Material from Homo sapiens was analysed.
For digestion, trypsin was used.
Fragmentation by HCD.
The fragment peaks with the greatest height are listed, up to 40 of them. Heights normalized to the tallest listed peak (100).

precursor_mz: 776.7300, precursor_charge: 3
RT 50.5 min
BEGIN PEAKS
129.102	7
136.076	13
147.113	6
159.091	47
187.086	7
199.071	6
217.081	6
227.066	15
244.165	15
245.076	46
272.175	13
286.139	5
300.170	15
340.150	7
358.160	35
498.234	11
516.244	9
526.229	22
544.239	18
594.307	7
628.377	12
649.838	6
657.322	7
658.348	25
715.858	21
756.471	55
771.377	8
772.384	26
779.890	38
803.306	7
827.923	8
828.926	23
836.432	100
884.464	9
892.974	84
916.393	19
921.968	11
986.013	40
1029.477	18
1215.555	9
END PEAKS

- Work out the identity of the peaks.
  147.11	y1 +K
756.47	y7
658.35	y11^2
715.86	y12^2 +D
779.89	y13^2 +Q
836.43	y14^2 +L
892.97	y15^2 +I
986.01	y16^2 +W
245.08	b2 +ED
358.16	b3 +L
544.24	b4 +W
657.32	b5 +I
129.10	y1-H2O
649.84	y11-NH3^2
771.38	y13-NH3^2
827.92	y14-NH3^2
884.46	y15-NH3^2
227.07	b2-H2O
340.15	b3-H2O
526.23	b4-H2O
217.08	a2
516.24	a4
272.18	internal LW-CO
300.17	internal LW
159.09	imm(W)

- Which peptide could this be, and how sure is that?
  EDLWILQDQC[Carbamidomethyl]RDPAVSVRK [0.99]

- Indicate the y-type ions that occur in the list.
  y1, y7, y11, y12, y13, y14, y15 and y16.

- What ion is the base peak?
  m/z 836.432 corresponds to y14^2, i.e. the last 14 residues (LQDQCRDPAVSVRK), charge 2+.

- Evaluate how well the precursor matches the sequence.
  The theoretical value, m/z 776.7303, yields a relative error of -0.4 ppm.

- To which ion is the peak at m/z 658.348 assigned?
  The identity of the m/z 658.348 peak is y11^2: the last 11 residues (QCRDPAVSVRK), charge 2+.